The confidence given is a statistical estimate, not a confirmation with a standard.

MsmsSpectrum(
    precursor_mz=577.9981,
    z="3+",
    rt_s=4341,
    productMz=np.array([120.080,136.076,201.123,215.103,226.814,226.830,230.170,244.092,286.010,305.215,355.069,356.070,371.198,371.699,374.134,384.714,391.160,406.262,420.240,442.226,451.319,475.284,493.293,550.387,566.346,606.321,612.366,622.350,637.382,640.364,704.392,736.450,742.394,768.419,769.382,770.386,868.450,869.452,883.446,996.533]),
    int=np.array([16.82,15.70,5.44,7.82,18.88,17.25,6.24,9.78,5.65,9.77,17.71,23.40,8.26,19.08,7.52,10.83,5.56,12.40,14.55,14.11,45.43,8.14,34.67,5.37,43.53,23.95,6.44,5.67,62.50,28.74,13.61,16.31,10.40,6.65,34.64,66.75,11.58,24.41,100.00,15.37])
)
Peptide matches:
  (tmtpro)-TSFQDLVADK(tmtpro), firm
Elemental formula: C65[13C]14H128N14[15N]4O24
Precursor error: +1.4 ppm
Bonds covered: 9 of 9
Protein: TolA protein (Bd0676, Q6MQ11)
Precursor neutral mass: 1730.972 Da
Fragment ions: 451.319 (y1); 566.346 (y2); 637.382 (y3); 736.450 (y4); 406.262 (b1); 493.293 (b2); 640.364 (b3); 768.419 (b4); 883.446 (b5); 996.533 (b6); 475.284 (b2-H2O); 622.350 (b3-H2O); 612.366 (a3); 244.092 (internal-QD); 391.160 (internal-FQD); 120.080 (imm(F)); 305.215 (whole tag)

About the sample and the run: Taxon: Bdellovibrio bacteriovorus HD100. Experimental condition: strain: HD100 and K-12 MG1655; material: cell pellet; genotype: wild type; medium: Ca/HEPES buffer. Digestion: trypsin. Instrument for these spectra: Orbitrap Fusion Lumos.